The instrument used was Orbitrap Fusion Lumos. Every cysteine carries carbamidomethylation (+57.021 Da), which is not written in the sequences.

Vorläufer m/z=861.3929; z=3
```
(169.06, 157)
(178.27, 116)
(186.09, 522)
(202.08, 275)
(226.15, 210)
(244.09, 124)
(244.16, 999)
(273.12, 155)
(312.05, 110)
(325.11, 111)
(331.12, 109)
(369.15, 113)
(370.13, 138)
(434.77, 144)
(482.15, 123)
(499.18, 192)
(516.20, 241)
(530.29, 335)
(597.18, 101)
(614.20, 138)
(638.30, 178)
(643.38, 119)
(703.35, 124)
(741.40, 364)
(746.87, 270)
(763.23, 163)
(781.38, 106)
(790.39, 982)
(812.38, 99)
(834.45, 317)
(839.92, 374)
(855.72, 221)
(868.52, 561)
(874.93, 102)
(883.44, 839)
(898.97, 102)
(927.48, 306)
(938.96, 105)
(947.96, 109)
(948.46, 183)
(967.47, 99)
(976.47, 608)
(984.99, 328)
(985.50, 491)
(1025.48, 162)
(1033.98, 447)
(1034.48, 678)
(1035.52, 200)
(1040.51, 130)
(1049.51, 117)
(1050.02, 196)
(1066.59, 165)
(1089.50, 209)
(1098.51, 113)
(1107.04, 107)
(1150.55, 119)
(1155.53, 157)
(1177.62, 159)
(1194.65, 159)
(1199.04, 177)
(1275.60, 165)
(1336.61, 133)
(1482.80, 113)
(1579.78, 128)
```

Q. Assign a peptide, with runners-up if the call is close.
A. ANSNEDGESVSSIQES[+79.9663]PKISAQPK (prob. 0.99)

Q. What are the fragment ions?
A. 244.16 = y2, 790.39 = y14++, 883.44 = y16++, 1034.48 = y19++ 13C, 976.47 = y18++, 868.52 = y8, 186.09 = b2, 985.50 = y19-H3PO4++ 13C, 1033.98 = y19++, 839.92 = y15++, 741.40 = y14-H3PO4++, 530.29 = y5, 984.99 = y19-H3PO4++, 834.45 = y16-H3PO4++, 927.48 = y18-H3PO4++, 202.08 = internal-NS, 746.87 = y13++, 516.20 = b5, 855.72 = parent-NH3+++, 226.15 = y2-H2O, 1089.50 = y20-H2O++, 1035.52 = y9, 1050.02 = y20-H3PO4++ 13C, 499.18 = b5-NH3, 948.46 = y17++ 13C, 638.30 = y11-NH3++, 1199.04 = y22++, 1066.59 = y10-H3PO4, 1275.60 = y11-NH3, 1194.65 = y11-H3PO4, 169.06 = b2-NH3, 1155.53 = y21++, 273.12 = b3, 434.77 = y8++, 370.13 = b4-NH3, 614.20 = b6-NH3, 1579.78 = y14, 244.09 = internal-NE, 703.35 = y12++, 643.38 = y6, 1049.51 = y20-H3PO4++, 369.15 = b4-H2O, 1098.51 = y20++, 947.96 = y17++, 331.12 = internal-SNE, 781.38 = y14-H2O++, 938.96 = y17-H2O++, 898.97 = y17-H3PO4++, 967.47 = y18-H2O++